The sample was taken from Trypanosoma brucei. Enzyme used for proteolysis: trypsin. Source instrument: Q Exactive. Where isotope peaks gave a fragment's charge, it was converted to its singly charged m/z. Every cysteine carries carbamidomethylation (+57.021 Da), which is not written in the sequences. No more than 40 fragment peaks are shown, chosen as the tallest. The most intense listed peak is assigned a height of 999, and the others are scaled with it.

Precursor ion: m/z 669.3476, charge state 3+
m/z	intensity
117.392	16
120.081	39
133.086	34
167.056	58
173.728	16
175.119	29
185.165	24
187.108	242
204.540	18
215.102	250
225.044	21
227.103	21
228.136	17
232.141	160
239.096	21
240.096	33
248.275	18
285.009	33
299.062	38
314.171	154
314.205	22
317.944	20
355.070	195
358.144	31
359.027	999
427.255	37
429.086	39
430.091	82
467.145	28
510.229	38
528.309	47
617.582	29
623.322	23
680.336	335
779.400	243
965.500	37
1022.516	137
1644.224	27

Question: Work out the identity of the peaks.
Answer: y1 +R (175.119); y2 +G (232.141); y4 +YN[Deamidated] (510.229); y5 +I (623.322); y6 +G (680.336); y7 +V (779.400); y9 +SV (965.500); y10 +G (1022.516); b2 +DV (215.102); b3 +V (314.171); b4 +I (427.255); b5 +T (528.309); a2 (187.108); int. PE (227.103); int. VIT (314.205); int. PEM (358.144)

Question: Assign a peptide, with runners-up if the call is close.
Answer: {"DVVITPEMVGSVVGIYN[Deamidated]GR": "98%"}

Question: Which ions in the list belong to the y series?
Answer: y1, y2, y4, y5, y6, y7, y9 and y10.